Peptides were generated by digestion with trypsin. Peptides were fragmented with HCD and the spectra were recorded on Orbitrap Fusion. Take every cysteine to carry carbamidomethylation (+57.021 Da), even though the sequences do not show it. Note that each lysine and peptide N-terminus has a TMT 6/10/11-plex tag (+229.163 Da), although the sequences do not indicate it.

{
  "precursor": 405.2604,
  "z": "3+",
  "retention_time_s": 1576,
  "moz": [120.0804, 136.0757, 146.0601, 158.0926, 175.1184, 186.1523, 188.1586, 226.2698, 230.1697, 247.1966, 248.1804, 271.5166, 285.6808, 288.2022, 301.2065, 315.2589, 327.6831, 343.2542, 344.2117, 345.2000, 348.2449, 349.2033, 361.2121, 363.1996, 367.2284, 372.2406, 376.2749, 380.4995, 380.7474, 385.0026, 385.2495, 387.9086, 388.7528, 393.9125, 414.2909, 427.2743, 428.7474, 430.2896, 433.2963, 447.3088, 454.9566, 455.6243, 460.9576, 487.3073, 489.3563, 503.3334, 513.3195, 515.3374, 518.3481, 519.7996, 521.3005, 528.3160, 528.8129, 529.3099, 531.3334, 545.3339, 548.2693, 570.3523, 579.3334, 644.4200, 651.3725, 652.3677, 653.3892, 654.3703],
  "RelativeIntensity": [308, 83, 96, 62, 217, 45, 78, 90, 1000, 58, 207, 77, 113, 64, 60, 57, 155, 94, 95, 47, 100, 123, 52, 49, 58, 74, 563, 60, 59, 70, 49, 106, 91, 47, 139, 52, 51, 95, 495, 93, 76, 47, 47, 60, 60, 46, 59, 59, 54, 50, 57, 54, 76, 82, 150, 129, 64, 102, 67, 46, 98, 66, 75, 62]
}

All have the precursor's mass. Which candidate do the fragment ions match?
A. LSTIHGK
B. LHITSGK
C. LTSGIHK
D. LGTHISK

Option A: LSTIHGK.

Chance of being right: 95%
Peak assignments:
* 376.2749 = y1
* 433.2963 = y2
* 570.3523 = y3
* 285.6808 = y3²⁺
* 343.2542 = b1
* 430.2896 = b2
* 531.3334 = b3
* 644.4200 = b4
* 513.3195 = b3-H2O
* 315.2589 = a1
* 503.3334 = a3
* 230.1697 = tag ion